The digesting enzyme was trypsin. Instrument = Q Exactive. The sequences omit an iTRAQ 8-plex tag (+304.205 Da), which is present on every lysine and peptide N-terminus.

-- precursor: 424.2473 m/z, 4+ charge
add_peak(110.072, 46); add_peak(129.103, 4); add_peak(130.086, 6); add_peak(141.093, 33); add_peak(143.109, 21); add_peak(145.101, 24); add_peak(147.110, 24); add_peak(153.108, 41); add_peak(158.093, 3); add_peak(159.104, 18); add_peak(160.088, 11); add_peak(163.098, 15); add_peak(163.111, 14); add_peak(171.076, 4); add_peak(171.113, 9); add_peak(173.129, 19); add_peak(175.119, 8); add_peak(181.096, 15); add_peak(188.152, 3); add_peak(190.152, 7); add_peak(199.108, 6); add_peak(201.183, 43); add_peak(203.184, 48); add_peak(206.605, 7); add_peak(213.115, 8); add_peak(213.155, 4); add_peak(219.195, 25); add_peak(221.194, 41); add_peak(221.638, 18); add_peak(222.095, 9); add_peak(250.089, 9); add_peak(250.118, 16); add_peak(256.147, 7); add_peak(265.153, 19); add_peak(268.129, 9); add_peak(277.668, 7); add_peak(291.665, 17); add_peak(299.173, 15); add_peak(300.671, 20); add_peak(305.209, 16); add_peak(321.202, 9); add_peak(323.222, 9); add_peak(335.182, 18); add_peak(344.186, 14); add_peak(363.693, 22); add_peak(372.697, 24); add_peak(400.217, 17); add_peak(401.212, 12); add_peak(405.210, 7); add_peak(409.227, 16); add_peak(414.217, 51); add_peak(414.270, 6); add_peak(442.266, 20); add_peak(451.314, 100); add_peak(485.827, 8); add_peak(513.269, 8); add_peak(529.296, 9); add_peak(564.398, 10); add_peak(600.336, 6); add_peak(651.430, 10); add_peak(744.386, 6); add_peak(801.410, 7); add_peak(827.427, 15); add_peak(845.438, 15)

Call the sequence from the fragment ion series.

The 4+ precursor at m/z 424.2473 corresponds to a neutral mass of 1692.960 Da.

y series | from C-terminus | start H2O + H+ (19.018):
y1 451.314: +432.296 = K(+304.21)
y2 564.398: +113.084 = L/I
y3 651.430: +87.032 = S
Last y -> MH+ (whole peptide): 1042.54 = residues not identified by this step

Start at 1.007 (a proton) and follow the b series from the N-terminus:
b1 442.266: +441.259 = H with the terminal +304.21
b2 529.296: +87.030 = S
b3 600.336: +71.040 = A
b5 744.386: +144.050 = tentatively G + S, order unknown
b6 845.438: +101.052 = T

From b 845.438, y 651.430 and the neutral mass: 198.11 = tentatively P + T, order unknown

Sequence with mass gaps: HSA{144.050}T{198.11}SLK. Any L could be I.

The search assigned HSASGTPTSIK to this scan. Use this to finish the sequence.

144.050: SG, 144.053 by calculation
198.11: PT, 198.100 by calculation
Total: 1692.962 Da calculated, 1692.960 Da from the precursor.

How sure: 99%
Ion assignments: 110.07 [immonium H], 171.11 [internal TP-CO], 181.10 [internal TP-H2O], 199.11 [internal TP], 221.64 [b1++], 256.15 [b2-H2O++], 265.15 [b2++], 291.67 [b3-H2O++], 300.67 [b3++], 305.21 [whole tag], 335.18 [b4-H2O++], 344.19 [b4++], 363.69 [b5-H2O++], 372.70 [b5++], 414.22 [b6-H2O++], 414.27 [a1], 442.27 [b1], 451.31 [y1], 513.27 [b8-H2O++], 529.30 [b2], 564.40 [y2], 600.34 [b3], 651.43 [y3], 744.39 [b5], 827.43 [b6-H2O], 845.44 [b6]